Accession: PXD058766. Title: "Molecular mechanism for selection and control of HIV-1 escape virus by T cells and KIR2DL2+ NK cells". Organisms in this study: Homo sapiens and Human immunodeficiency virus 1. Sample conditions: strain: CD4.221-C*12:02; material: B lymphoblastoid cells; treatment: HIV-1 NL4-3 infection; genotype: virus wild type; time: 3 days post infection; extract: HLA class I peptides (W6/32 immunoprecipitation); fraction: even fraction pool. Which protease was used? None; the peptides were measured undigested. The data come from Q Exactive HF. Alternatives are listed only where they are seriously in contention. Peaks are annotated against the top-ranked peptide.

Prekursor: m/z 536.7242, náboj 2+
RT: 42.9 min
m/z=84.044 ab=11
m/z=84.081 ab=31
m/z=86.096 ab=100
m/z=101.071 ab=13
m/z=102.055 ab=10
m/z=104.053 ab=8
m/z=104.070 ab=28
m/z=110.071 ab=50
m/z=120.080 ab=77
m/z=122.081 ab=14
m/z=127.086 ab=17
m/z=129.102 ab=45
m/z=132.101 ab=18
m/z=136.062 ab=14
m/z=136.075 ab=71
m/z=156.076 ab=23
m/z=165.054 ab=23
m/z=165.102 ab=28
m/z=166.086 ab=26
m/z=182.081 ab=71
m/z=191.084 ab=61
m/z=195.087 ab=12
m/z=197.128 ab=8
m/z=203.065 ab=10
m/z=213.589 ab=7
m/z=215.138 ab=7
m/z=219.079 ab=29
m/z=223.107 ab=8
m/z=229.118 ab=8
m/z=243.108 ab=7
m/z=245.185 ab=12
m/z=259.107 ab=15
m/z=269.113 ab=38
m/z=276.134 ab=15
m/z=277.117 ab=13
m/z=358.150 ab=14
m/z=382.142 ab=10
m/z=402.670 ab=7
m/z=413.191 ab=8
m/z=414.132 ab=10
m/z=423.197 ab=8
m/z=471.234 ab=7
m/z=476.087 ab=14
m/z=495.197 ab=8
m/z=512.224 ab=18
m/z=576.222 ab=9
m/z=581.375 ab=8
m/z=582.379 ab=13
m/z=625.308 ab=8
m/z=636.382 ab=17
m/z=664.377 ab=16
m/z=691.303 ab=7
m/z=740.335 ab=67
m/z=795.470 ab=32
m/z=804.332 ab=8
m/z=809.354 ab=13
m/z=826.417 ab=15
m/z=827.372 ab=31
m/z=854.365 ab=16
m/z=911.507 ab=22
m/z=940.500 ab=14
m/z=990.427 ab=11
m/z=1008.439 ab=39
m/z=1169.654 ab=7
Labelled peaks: immonium L/I (86.096) | immonium M (104.053) | immonium H (110.071) | immonium Y (136.075) | y1 (182.081) | a2 (191.084) | b2 (219.079) | y2 (269.113) | internal-YGH (358.150) | b3 (382.142) | b7^2+ (402.670) | internal-GHID (423.197) | internal-YGHI (471.234) | b5-64 (512.224) | b5 (576.222) | b6-64 (625.308) | y6 (691.303) | b7-64 (740.335) | b7 (804.332) | y7 (854.365)
Assignment: M(+15.99)AYGHIDSY [99%]
Mods: oxidation on M1
Formula: C47H65N11O16S
Mass error: +0.7 ppm
Share of listed intensity explained: 44%
Cleavages seen: 5 of 8
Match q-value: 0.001
Protein match: E3 ubiquitin-protein ligase Praja-1 (PJA1, Q8NG27)
Protein positions: 113-121